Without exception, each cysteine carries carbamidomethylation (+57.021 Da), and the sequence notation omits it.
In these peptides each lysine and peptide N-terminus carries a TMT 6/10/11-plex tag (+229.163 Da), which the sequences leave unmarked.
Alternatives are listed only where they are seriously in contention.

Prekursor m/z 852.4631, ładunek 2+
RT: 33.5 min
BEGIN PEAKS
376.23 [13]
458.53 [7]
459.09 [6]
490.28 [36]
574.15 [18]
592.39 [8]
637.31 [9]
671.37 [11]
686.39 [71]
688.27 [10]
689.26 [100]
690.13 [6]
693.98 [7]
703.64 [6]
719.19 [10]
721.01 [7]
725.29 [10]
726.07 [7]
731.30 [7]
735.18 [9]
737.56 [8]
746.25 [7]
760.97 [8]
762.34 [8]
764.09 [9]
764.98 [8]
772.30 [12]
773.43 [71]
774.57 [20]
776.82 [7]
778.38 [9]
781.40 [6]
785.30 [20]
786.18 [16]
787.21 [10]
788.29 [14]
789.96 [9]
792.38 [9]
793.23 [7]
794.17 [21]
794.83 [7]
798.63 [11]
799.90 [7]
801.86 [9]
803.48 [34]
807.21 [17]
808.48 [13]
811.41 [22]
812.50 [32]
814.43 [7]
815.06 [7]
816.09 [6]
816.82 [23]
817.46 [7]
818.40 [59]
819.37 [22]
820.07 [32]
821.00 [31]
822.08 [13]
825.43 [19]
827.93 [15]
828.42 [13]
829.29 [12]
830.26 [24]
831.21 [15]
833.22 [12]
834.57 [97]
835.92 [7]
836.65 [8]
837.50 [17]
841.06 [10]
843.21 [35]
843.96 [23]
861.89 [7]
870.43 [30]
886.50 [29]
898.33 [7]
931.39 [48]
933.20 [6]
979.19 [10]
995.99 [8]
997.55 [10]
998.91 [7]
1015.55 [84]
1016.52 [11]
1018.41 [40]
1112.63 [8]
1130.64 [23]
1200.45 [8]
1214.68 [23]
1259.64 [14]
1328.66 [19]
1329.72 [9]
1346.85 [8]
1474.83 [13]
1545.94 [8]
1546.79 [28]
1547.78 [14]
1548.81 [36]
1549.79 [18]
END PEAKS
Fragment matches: y1 (376.23), y2 (490.28), b3 (574.15), b4-H2O (671.37), y4 (686.39), b4 (689.26), b4 iso1 (690.13), y5 (773.43), y5 iso1 (774.57), b5 (818.40), b5 iso1 (819.37), p-H2O++ (843.21), y6 (886.50), b6 (931.39), y7-H2O (997.55), y7 (1015.55), y7 iso1 (1016.52), b7 (1018.41), y8 (1130.64), b9 (1214.68), y9 (1259.64), b10 (1328.66), b10 iso1 (1329.72)
Best hit: SQEDEISPVNK (0.99)
Calculated mass: 1702.9143 Da
Cleavages seen: 8 of 10
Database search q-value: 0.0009
Protein: Telomere-associated protein RIF1 (Rif1, Q6PR54)
Protein positions: 2138-2148
Protein's organism: Mus musculus
Neutral mass: 1702.912 Da

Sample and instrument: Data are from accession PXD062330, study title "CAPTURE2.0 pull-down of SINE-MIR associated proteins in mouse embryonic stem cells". Sampled organism(s): Mus musculus. CAPTURE2.0 biotin pull-down eluates digested on S-Trap micro columns, TMTsixplex labelled and pooled; nanoLC on ACQUITY BEH C18 column coupled to Orbitrap Eclipse Tribrid, LC-MS/MS. Conditions of this sample: strain: embryonic stem cells; material: cells; extract: CAPTURE2.0 biotin pull-down (biotinylated dCas9 with MIR-targeting sgRNAs). The digest was prepared with trypsin. Measured on Orbitrap Eclipse (CID). Expect fragment mass errors of up to 0.5 m/z.